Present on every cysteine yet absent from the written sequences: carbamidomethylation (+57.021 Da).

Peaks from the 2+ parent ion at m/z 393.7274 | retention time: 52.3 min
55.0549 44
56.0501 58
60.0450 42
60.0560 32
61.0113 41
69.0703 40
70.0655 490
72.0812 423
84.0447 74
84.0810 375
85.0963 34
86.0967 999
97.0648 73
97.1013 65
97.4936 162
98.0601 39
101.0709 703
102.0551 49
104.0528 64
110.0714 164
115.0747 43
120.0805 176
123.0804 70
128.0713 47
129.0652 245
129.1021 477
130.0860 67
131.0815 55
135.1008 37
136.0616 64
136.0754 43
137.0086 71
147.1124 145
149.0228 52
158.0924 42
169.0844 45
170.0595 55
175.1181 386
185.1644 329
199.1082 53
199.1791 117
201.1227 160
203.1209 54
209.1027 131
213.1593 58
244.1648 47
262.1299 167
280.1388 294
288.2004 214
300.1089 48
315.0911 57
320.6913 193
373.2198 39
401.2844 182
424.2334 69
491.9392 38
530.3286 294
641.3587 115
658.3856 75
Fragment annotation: [(84.0447, "immonium E-H2O"), (86.0967, "immonium L/I"), (101.0709, "a2+"), (102.0551, "immonium E"), (129.0652, "b2+"), (158.0924, "y1-NH3+"), (175.1181, "y1+"), (288.2004, "y2+"), (320.6913, "y5-H2O++"), (401.2844, "y3+"), (530.3286, "y4+"), (641.3587, "y5-NH3+"), (658.3856, "y5+")]
Putative peptide: GAQELIR
Confidence: likely, 80%
Other contenders: GAQELLR (unlikely, 10%); GAQEIIR (unlikely, 10%)
These differ only by I and L, which have the same mass.
Observed mass: 785.440 Da

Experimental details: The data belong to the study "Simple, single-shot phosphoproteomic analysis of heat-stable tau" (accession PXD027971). Species listed for the study: Macaca mulatta and Rattus norvegicus. The sample: material: dorsolateral prefrontal cortex; time: 7 years of age; age group: young; extract: heat-stable fraction, total lysate (unenriched). The digestion used trypsin. Acquisition was done on Q Exactive.